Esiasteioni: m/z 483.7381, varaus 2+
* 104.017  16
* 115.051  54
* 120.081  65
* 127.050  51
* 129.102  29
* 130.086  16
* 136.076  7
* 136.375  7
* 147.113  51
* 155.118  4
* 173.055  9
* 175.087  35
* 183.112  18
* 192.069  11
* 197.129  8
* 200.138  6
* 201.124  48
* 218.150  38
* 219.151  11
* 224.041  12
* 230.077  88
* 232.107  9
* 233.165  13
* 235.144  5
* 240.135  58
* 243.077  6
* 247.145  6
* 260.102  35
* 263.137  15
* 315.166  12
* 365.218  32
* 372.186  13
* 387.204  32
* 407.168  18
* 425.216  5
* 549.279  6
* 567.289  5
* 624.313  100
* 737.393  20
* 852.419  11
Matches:
1. GGDLGW[+15.9949]FAK: 90%
PTMs: oxidation on W6
Mass error: +1.0 ppm
Explained intensity: 66%
Cleavages seen: 7 of 8
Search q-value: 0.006
Peaks accounted for: 624.313 (y(5)+), 230.077 (b(3)+), 120.081 (imm F), 115.051 (b(2)+), 147.113 (y(1)+), 201.124 (y(2)-NH3+), 218.150 (y(2)+), 260.102 (int GW[+15.9949]), 365.218 (y(3)+), 129.102 (y(1)-H2O+), 737.393 (y(6)+), 407.168 (int GW[+15.9949]F), 130.086 (y(1)-NH3+), 219.151 (y(2)+ M+1), 852.419 (y(7)+), 232.107 (int GW[+15.9949]-CO), 173.055 (int GD), 549.279 (y(4)-H2O+), 200.138 (y(2)-H2O+), 567.289 (y(4)+)

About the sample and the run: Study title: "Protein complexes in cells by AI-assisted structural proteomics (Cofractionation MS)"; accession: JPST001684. Species of origin: Bacillus subtilis subsp. subtilis str. 168. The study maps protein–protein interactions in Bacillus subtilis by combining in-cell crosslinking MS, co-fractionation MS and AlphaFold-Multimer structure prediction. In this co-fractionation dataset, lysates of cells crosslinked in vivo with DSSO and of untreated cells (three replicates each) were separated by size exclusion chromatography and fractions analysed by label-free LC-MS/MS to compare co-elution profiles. Conditions of this sample: strain: 168. Cleavage enzyme: trypsin. Instrument = Q Exactive.